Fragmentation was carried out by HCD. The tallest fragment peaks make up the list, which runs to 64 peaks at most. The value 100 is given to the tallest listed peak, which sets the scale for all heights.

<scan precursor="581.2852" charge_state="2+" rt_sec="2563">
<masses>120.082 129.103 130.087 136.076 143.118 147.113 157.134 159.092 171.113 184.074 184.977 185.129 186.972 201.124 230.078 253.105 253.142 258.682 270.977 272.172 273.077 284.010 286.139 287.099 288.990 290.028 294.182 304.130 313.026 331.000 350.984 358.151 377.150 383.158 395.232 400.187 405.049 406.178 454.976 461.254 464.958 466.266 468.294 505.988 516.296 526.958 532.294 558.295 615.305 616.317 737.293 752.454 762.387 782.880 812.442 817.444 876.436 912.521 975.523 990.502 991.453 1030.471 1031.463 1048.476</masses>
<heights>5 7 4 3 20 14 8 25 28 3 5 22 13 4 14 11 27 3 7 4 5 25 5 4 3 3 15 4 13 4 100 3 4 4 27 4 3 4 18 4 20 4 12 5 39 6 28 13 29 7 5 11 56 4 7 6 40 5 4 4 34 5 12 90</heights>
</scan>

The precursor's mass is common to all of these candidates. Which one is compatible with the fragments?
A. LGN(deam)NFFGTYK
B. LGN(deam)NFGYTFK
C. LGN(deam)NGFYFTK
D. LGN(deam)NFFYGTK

B
Looking at matched b and y ions, we get 9 for A, 12 for B, 10 for C and 9 for D.

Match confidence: 0.98
Fragment ions: F immonium at 120.082; y1-H2O+ at 129.103; y1-NH3+ at 130.087; Y immonium at 136.076; a2+ at 143.118; y1+ at 147.113; b2+ at 171.113; N(deam)N internal at 230.078; b3+ at 286.139; GN(deam)N internal at 287.099; y2+ at 294.182; N(deam)NF internal at 377.150; b4-NH3+ at 383.158; y3+ at 395.232; b4+ at 400.187; y4+ at 558.295; y5+ at 615.305; y6+ at 762.387; y7+ at 876.436; y8+ at 991.453; y9-H2O+ at 1030.471; y9-NH3+ at 1031.463; y9+ at 1048.476